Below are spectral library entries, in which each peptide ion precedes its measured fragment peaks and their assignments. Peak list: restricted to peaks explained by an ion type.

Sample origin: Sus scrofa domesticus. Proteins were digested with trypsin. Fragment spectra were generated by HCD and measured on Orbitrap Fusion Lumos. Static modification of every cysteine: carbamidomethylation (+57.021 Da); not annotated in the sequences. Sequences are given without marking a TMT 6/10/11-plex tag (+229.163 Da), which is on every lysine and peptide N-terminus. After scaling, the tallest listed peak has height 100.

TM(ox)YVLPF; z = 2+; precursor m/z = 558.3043
263.1386, int 100 (y2)
641.3160, int 68 (b3)
577.3181, int 54 (b3-CH4SO)
478.2531, int 47 (b2)
676.3862, int 43 (b4-CH4SO)
230.1698, int 40 (whole tag)
613.3214, int 37 (a3)
740.3842, int 32 (b4)
712.3893, int 21 (a4)
414.2547, int 19 (b2-CH4SO)
136.0755, int 19 (imm(Y))
331.2175, int 18 (b1)
789.4700, int 10 (b5-CH4SO)
120.0806, int 8 (imm(F))
853.4680, int 5 (b5)
Confidence: 90%
Not ruled out: TM(ox)YVIPF (prob. 5%)

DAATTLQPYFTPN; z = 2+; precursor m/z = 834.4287
230.1132, int 100 (y2)
689.3661, int 69 (b5)
671.3556, int 47 (b5-H2O)
230.1698, int 47 (whole tag)
233.1281, int 45 (internal PY-CO)
588.3187, int 43 (b4)
487.2713, int 42 (b3)
931.5104, int 34 (b7 iso1)
930.5078, int 33 (b7)
261.1230, int 32 (internal PY)
802.4502, int 32 (b6)
416.2343, int 25 (b2)
345.1970, int 24 (b1)
213.0867, int 22 (y2-NH3)
784.4393, int 19 (b6-H2O)
570.3080, int 17 (b4-H2O)
136.0756, int 15 (imm(Y))
120.0807, int 12 (imm(F))
774.4551, int 12 (a6)
661.3715, int 11 (a5)
331.1609, int 11 (y3)
388.2394, int 11 (a2)
133.0606, int 10 (y1)
459.2768, int 9 (a3)
902.5123, int 9 (a7)
408.1914, int 8 (internal PYF)
560.3238, int 7 (a4)
199.1074, int 7 (internal TP)
171.1126, int 7 (internal TP-CO)
Confidence: 99%

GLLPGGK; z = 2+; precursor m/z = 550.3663
587.3711, int 100 (y4)
400.2756, int 67 (b2)
230.1697, int 59 (whole tag)
513.3598, int 45 (b3)
372.2806, int 36 (a2)
376.2755, int 26 (y1)
287.1912, int 26 (b1)
485.3648, int 15 (a3)
700.4552, int 13 (y5)
490.3185, int 10 (y3)
259.1963, int 5 (a1)
724.4551, int 3 (b6)
570.3467, int 3 (y4-NH3)
569.3572, int 2 (y4-H2O)
Confidence: 98%

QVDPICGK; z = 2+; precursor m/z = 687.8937
803.4636, int 100 (y5)
572.3237, int 90 (b3)
230.1697, int 87 (whole tag)
358.2285, int 56 (b1)
593.3274, int 44 (y3)
330.2334, int 27 (a1)
433.2969, int 22 (y2)
376.2754, int 22 (y1)
457.2971, int 17 (b2)
918.4901, int 13 (y6)
429.3021, int 10 (a2)
706.4107, int 9 (y4)
1017.5556, int 9 (y7)
782.4599, int 7 (b5)
669.3761, int 7 (b4)
754.4648, int 7 (a5)
555.2972, int 5 (b3-NH3)
371.1741, int 4 (internal PIC)
Confidence: 99%